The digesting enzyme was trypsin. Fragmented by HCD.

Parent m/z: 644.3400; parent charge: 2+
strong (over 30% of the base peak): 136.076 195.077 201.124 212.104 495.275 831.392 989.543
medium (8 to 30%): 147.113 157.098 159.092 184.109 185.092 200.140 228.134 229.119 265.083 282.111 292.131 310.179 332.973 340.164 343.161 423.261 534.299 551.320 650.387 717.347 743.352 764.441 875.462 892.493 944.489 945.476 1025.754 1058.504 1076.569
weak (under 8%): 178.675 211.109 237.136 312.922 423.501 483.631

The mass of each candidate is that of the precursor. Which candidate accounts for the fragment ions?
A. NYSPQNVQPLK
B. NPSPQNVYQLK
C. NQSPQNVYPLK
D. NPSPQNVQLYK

Which one? D, NPSPQNVQLYK.

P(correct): 99%
Ions assigned: imm Y 136.076 | y1+ 147.113 | PS-CO internal 157.098 | a2+ 184.109 | PS internal 185.092 | b2-NH3+ 195.077 | VQ-CO internal 200.140 | b2+ 212.104 | VQ internal 228.134 | b3-NH3+ 282.111 | y2+ 310.179 | PQN internal 340.164 | y3+ 423.261 | y8++ 495.275 | y4-NH3+ 534.299 | y4+ 551.320 | y5+ 650.387 | y6+ 764.441 | y7-NH3+ 875.462 | y7+ 892.493 | y8+ 989.543 | y9+ 1076.569